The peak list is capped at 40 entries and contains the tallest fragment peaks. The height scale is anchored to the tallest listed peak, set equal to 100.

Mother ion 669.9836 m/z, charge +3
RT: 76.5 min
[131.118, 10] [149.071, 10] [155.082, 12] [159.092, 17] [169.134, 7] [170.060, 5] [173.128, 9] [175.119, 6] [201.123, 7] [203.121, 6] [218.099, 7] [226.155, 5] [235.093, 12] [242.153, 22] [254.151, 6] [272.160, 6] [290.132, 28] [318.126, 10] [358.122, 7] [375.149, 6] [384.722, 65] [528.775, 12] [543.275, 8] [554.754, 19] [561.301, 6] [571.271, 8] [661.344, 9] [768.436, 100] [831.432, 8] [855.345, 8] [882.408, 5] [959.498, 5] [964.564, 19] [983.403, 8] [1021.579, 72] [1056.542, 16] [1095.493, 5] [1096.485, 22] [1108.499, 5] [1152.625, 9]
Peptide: C(mmts)IGAIAM(ox)TEPGAGSDLQGVR
Probability correct: 0.60
Fragment assignments: y11 at 1056.542, y11 2+ at 528.775, a2 at 235.093, y8 at 831.432, y1 at 175.119, y10 at 959.498

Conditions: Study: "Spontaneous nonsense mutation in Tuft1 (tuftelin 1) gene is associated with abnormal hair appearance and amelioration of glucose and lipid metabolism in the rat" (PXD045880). The sample material stems from Rattus norvegicus. Liver powder solubilised in 1% SDS, reduced with TCEP, alkylated with MMTS, SP4 cleanup, Lys-C/trypsin digestion, C18 desalting; 50 cm C18 nanoLC, 120 min gradient, Orbitrap Exploris 480 DDA with FAIMS (-40/-60 V). Sample conditions: strain: BXH6 recombinant inbred; material: liver; genotype: wild type. Digest: trypsin. MS/MS on Orbitrap Exploris 480, fragmentation by HCD.